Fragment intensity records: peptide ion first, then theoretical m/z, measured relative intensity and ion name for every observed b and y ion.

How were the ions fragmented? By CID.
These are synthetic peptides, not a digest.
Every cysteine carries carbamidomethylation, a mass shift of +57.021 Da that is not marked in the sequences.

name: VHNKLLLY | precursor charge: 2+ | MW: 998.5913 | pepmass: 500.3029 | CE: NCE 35
182.081 [330] y1,
237.135 [470] b2,
240.140 [20] b4^2,
295.165 [300] y2,
296.682 [30] b5^2,
325.218 [10] y5^2,
351.178 [80] b3,
353.224 [60] b6^2,
382.239 [20] y6^2,
408.249 [20] y3,
409.766 [1000] b7^2,
450.769 [850] y7^2,
479.272 [90] b4,
521.333 [20] y4,
592.357 [130] b5,
649.428 [90] y5,
705.441 [440] b6,
763.471 [730] y6,
818.525 [360] b7,
900.530 [20] y7

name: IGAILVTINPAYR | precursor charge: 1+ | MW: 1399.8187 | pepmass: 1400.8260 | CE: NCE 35
409.219 [191] y3,
468.318 [180] b5,
506.272 [1000] y4,
567.386 [157] b6,
620.315 [540] y5,
668.434 [303] b7,
733.399 [494] y6,
781.518 [112] b8,
834.447 [494] y7,
895.561 [169] b9,
933.515 [382] y8,
992.614 [90] b10,
1046.599 [573] y9,
1159.683 [214] y10,
1226.714 [124] b12,
1230.720 [584] y11,
1287.742 [202] y12

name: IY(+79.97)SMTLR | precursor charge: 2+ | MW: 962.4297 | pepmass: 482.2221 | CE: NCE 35
175.119 [50] y1,
288.203 [80] y2,
357.121 [500] b2,
389.251 [150] y3,
444.153 [100] b3,
520.291 [90] y4,
575.194 [20] b4,
607.323 [1000] y5,
676.241 [10] b5,
789.325 [10] b6,
850.353 [380] y6

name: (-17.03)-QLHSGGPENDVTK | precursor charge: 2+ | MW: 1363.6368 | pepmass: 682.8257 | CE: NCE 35
225.123 [40] b2,
248.160 [140] y2,
347.229 [150] y3,
362.182 [520] b3,
430.211 [10] y8^2,
449.214 [360] b4,
462.256 [90] y4,
506.236 [160] b5,
509.715 [40] b10^2,
559.249 [20] b11^2,
563.257 [320] b6,
570.768 [550] y11^2,
576.299 [210] y5,
609.773 [120] b12^2,
627.310 [10] y12^2,
660.310 [50] b7,
705.341 [20] y6,
789.353 [190] b8,
802.394 [420] y7,
859.416 [430] y8,
903.396 [100] b9,
916.437 [880] y9,
1003.469 [1000] y10,
1018.422 [360] b10,
1117.491 [320] b11,
1218.539 [110] b12

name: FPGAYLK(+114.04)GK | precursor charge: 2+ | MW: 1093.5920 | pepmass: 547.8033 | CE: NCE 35
204.134 [30] y2,
245.128 [50] b2,
302.150 [30] b3,
361.713 [20] y5^2,
373.187 [60] b4,
425.743 [20] y7^2,
446.272 [100] y3,
474.269 [1000] y8^2,
536.250 [40] b5,
559.356 [110] y4,
649.334 [30] b6,
722.420 [210] y5,
793.457 [50] y6,
850.478 [300] y7,
891.472 [50] b7,
947.531 [30] y8,
948.494 [30] b8

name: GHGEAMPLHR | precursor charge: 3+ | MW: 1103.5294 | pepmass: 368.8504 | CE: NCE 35
156.593 [20] y2^2,
175.119 [70] y1,
195.088 [140] b2,
252.109 [10] b3,
261.661 [990] y4^2,
292.118 [140] b6^2,
312.178 [280] y2,
327.181 [40] y5^2,
340.645 [220] b7^2,
362.700 [70] y6^2,
381.152 [30] b4,
397.187 [30] b8^2,
425.262 [190] y3,
427.221 [20] y7^2,
452.189 [290] b5,
455.732 [420] y8^2,
465.716 [40] b9^2,
522.315 [1000] y4,
524.261 [20] y9^2,
583.229 [470] b6

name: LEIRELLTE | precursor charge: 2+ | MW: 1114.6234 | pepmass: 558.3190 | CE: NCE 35
243.134 [110] b2,
249.108 [570] y2,
356.218 [20] b3,
362.192 [160] y3,
377.727 [20] b6^2,
434.269 [30] b7^2,
475.276 [90] y4,
484.792 [340] b8^2,
501.777 [10] y8^2,
512.319 [80] b4,
604.319 [30] y5,
641.362 [50] b5,
754.446 [460] b6,
760.420 [60] y6,
867.530 [1000] b7,
873.504 [200] y7,
968.578 [360] b8,
1002.547 [10] y8

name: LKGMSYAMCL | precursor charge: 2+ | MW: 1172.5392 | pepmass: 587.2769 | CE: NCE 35
242.186 [185] b2,
292.133 [871] y2,
299.208 [37] b3,
376.194 [19] b7^2,
423.173 [315] y3,
430.248 [352] b4,
441.714 [56] b8^2,
494.210 [333] y4,
517.280 [130] b5,
521.730 [926] b9^2,
530.735 [148] y9^2,
657.273 [185] y5,
680.344 [444] b6,
744.305 [352] y6,
751.381 [389] b7,
875.346 [37] y7,
882.421 [1000] b8,
932.367 [278] y8,
1042.452 [185] b9,
1060.462 [37] y9

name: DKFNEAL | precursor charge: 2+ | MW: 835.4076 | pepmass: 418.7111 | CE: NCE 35
132.102 [220] y1,
203.139 [100] y2,
244.129 [130] b2,
317.645 [40] b5^2,
332.182 [50] y3,
353.164 [440] b6^2,
361.198 [40] y6^2,
391.198 [60] b3,
446.225 [40] y4,
505.241 [90] b4,
593.293 [260] y5,
634.283 [280] b5,
705.320 [1000] b6

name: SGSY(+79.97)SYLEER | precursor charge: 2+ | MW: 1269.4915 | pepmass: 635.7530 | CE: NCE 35
232.093 [30] b3,
304.162 [330] y2,
355.179 [10] y5^2,
433.204 [1000] y3,
475.122 [110] b4,
520.210 [70] y7^2,
546.288 [770] y4,
562.154 [120] b5,
563.726 [900] y8^2,
592.237 [350] y9^2,
709.352 [580] y5,
725.218 [120] b6,
796.384 [670] y6,
838.302 [270] b7,
967.344 [170] b8,
1039.413 [270] y7,
1096.387 [120] b9,
1126.445 [60] y8,
1183.467 [50] y9

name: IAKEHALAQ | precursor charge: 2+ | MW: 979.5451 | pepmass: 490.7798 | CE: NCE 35
147.076 [270] y1,
185.128 [120] b2,
218.114 [380] y2,
270.150 [10] y5^2,
313.223 [50] b3,
325.685 [50] b6^2,
331.198 [120] y3,
382.227 [100] b7^2,
398.719 [620] y7^2,
402.235 [230] y4,
417.745 [660] b8^2,
434.238 [500] y8^2,
442.266 [400] b4,
539.294 [170] y5,
579.325 [310] b5,
650.362 [390] b6,
668.336 [170] y6,
763.446 [750] b7,
796.431 [390] y7,
834.483 [1000] b8,
867.468 [130] y8